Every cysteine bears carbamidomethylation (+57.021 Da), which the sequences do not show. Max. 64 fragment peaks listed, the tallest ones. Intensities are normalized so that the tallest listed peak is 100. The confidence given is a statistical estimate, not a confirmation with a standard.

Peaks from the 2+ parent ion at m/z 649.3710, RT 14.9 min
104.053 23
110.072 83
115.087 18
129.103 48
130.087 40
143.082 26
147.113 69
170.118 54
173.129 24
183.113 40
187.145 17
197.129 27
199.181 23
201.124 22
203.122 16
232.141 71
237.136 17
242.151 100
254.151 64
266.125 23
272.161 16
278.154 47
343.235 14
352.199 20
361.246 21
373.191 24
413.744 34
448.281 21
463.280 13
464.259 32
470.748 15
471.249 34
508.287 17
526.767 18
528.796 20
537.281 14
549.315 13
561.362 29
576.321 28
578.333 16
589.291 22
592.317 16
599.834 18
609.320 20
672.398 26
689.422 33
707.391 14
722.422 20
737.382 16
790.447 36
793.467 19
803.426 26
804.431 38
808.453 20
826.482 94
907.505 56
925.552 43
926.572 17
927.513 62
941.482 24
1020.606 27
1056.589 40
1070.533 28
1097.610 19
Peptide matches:
* AAVMVHQLSK(hib)K | 0.90
Formula: C57H100N16O16S
Intensity explained: 52%
Backbone bonds with an ion: 9 of 10
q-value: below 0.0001
Source protein: Catenin beta-1 (Ctnnb1, Q02248)
Location: 171-181
Observed mass: 1296.727 Da
Annotated peaks:
104.053 23 imm M
110.072 83 imm H
115.087 18 a(2)
129.103 48 y(1)-H2O
130.087 40 y(1)-NH3
143.082 26 b(2)
147.113 69 y(1)
170.118 54 unassigned
173.129 24 internal-LS-CO
183.113 40 internal-LS-H2O
187.145 17 unassigned
197.129 27 unassigned
199.181 23 unassigned
201.124 22 internal-LS
203.122 16 unassigned
232.141 71 unassigned
237.136 17 internal-VH
242.151 100 b(3)
254.151 64 unassigned
266.125 23 internal-HQ
272.161 16 unassigned
278.154 47 unassigned
343.235 14 y(2)-H2O
352.199 20 unassigned
361.246 21 y(2)
373.191 24 b(4)
413.744 34 y(6)^2
448.281 21 y(3)
463.280 13 y(7)^2
464.259 32 unassigned
470.748 15 unassigned
471.249 34 unassigned
508.287 17 unassigned
526.767 18 unassigned
528.796 20 y(8)^2
537.281 14 unassigned
549.315 13 unassigned
561.362 29 y(4)
576.321 28 b(10)^2
578.333 16 y(9)^2
589.291 22 unassigned
592.317 16 unassigned
599.834 18 unassigned
609.320 20 b(6)
672.398 26 y(5)-NH3
689.422 33 y(5)
707.391 14 unassigned
722.422 20 unassigned
737.382 16 b(7)
790.447 36 unassigned
793.467 19 unassigned
803.426 26 unassigned
804.431 38 unassigned
808.453 20 unassigned
826.482 94 y(6)
907.505 56 unassigned
925.552 43 y(7)
926.572 17 unassigned
927.513 62 unassigned
941.482 24 unassigned
1020.606 27 unassigned
1056.589 40 y(8)
1070.533 28 unassigned
1097.610 19 unassigned

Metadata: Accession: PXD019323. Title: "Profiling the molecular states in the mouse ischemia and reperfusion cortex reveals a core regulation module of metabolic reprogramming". The sample was obtained from Mus musculus. Proteins were cut into peptides with trypsin. Fragmentation: HCD; instrument: Q Exactive Plus.